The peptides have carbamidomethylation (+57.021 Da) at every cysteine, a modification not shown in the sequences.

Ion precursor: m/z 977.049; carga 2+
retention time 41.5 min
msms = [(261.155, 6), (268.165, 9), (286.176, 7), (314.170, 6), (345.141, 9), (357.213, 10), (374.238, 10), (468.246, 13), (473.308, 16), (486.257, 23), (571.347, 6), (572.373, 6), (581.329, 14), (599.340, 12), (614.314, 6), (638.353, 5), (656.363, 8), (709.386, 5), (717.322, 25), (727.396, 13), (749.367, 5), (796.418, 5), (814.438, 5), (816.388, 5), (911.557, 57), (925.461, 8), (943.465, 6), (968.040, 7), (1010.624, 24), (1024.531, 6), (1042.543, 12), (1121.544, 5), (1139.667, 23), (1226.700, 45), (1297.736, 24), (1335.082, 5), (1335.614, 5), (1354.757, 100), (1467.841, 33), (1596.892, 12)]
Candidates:
* ATLAEIGASEVPELVVLNK: 0.99
Theoretical neutral mass: 1952.0830 Da; Share of listed intensity explained: 91%; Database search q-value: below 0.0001; From protein: GTPase HflX (hflX, A0A0D8FWB6); Location: 304-322; Measured neutral mass: 1952.083 Da
Peak annotations:
m/z 261.16: y2
m/z 268.17: b3-H2O
m/z 286.18: b3
m/z 314.17: internal LAE
m/z 345.14: internal GASE
m/z 357.21: b4
m/z 374.24: y3
m/z 468.25: b5-H2O
m/z 473.31: y4
m/z 486.26: b5
m/z 571.35: a6
m/z 572.37: y5
m/z 581.33: b6-H2O
m/z 599.34: b6
m/z 638.35: b7-H2O
m/z 656.36: b7
m/z 709.39: b8-H2O
m/z 727.40: b8
m/z 796.42: b9-H2O
m/z 814.44: b9
m/z 911.56: y8
m/z 925.46: b10-H2O
m/z 943.47: b10
m/z 968.04: parent-H2O^2
m/z 1010.62: y9
m/z 1024.53: b11-H2O
m/z 1042.54: b11
m/z 1139.67: y10
m/z 1226.70: y11
m/z 1297.74: y12
m/z 1354.76: y13
m/z 1467.84: y14
m/z 1596.89: y15

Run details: The material is from Ferrimicrobium acidiphilum DSM 19497. The sample: strain: DSM 19497; material: cells. Protease used: trypsin. Spectra were recorded on Orbitrap Fusion using HCD fragmentation.